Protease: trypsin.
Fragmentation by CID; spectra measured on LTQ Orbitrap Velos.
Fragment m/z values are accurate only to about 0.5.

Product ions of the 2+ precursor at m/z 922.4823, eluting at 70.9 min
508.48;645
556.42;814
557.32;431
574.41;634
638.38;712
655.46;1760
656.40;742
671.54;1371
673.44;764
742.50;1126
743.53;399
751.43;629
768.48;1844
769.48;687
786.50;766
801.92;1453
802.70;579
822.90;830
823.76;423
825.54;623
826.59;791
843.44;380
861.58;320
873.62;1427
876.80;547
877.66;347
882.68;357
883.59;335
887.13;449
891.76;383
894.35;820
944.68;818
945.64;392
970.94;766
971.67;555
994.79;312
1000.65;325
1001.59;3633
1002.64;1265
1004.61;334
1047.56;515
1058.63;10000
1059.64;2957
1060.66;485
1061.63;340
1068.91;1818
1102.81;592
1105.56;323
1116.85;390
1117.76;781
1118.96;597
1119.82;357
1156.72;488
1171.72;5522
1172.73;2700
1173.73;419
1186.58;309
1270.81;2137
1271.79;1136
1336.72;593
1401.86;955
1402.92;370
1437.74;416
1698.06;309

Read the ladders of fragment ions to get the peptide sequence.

Neutral precursor mass: 1842.950 Da, from m/z 922.4823 at charge 2+.

y ladder, starting at 19.018 for water plus a proton, read from the C-terminus:
y? 508.48: +489.46 = an open gap
y? 671.54: +163.06 = Y
y? 742.50: +70.96 = A
y? 873.62: +131.12 = M
y? 944.68: +71.06 = A
y? 1001.59: +56.91 = G
y? 1058.63: +57.04 = G
y? 1171.72: +113.09 = L/I
y? 1270.81: +99.09 = V
y? 1401.86: +131.05 = M
From the final y ion to the whole peptide (MH+): 442.10 = an open gap

Starting from a proton (1.007), the b series reads from the N-terminus:
b? 574.41: +573.40 = an open gap
b? 673.44: +99.03 = V
b? 786.50: +113.06 = L/I
b? 843.44: +56.94 = G
b? 971.67: +128.23 = a gap (could be K/Q, or A + G, in either order)
b? 1336.72: +365.05 = an open gap
b? 1437.74: +101.02 = T
b? 1698.06: +260.32 = a gap (could be E + M, or F + L/I, or L/I + M(+15.99), or P + Y, in either order)
Between the last b ion and the whole peptide (MH+ - H2O): 127.89 = K/Q

Partial sequence: [442.10 Da]MVLGGAMAYT[260.32 Da](K/Q). Leu and Ile weigh the same, so both are written L.

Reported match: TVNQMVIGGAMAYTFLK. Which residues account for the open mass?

442.10 Da is TVNQ, whose residues add up to 442.218.
260.32 Da is FL, whose residues add up to 260.152.
The peptide's calculated mass is 1842.937 Da.

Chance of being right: 99%
Peak annotations:
y10 1058.63
y11 1171.72
y9 1001.59
y10 13C 1059.64
y11 13C 1172.73
y12 1270.81
b7-H2O 768.48
b6-H2O 655.46
y7 873.62
y5 671.54
y9 13C 1002.64
y12 13C 1271.79
y6 742.50
y13 1401.86
y15 2+ 822.90
y8 944.68
b5-H2O 556.42
b8-NH3 826.59
b7 786.50
b6 673.44
y4 508.48
b5 574.41
b8-H2O 825.54
b13 1336.72
b10 971.67
b12-NH3 1156.72
b14 1437.74
y6 13C 743.53
y8 13C 945.64
b8 843.44
y13 13C 1402.92
b9-H2O 882.68
b16 1698.06